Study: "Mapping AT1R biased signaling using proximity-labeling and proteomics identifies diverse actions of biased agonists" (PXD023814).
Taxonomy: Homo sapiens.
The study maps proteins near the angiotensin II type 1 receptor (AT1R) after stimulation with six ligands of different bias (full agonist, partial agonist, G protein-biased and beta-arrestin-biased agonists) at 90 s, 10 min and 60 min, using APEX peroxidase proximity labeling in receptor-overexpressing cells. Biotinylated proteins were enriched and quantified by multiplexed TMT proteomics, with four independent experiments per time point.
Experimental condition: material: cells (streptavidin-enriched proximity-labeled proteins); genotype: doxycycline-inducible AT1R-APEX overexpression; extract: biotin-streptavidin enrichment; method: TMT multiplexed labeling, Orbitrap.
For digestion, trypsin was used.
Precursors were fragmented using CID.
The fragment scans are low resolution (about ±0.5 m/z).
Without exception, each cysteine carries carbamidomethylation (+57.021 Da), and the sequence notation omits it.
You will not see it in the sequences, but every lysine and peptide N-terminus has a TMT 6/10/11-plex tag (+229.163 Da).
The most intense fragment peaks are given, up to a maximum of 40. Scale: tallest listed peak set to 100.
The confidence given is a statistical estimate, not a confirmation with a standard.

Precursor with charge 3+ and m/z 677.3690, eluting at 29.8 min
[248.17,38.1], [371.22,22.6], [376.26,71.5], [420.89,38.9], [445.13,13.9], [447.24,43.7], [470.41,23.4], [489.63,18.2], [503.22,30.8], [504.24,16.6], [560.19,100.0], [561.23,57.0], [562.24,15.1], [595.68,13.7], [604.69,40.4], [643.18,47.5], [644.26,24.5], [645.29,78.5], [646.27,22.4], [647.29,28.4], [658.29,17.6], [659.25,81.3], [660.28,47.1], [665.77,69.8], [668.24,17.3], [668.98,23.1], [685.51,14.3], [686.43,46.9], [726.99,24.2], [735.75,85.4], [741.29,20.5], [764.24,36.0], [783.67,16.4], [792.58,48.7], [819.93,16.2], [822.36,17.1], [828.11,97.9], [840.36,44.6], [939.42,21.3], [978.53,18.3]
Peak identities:
| m/z | ion |
|---|---|
| 828.11 | b14^2+ |
| 645.29 | y10^2+ |
| 376.26 | y1 |
| 792.58 | b13^2+ |
| 643.18 | b10^2+ |
| 840.36 | b6 |
| 447.24 | y2 |
| 470.41 | b7^2+ |
| 371.22 | b5^2+ |
| 939.42 | b7 |
| 741.29 | b5 |
| 658.29 | y4-NH3 |
| 822.36 | b6-H2O |
| 595.68 | y9^2+ |
What it could be:
  ALQQAVVDDDANNAK: 0.90
Mods: only the fixed ones; Elemental formula: C80[13C]8H146N22[15N]2O30; Calculated mass: 2029.0846 Da; Backbone bonds with an ion: 6 of 14; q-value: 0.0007; Source protein: CD81 antigen (CD81, P60033); Position in protein: 130-144; Protein's organism: Homo sapiens; Measured neutral mass: 2029.085 Da; Peptide ends: one end was not made by the enzyme; Order taken from the database: A1-A5, A11-N13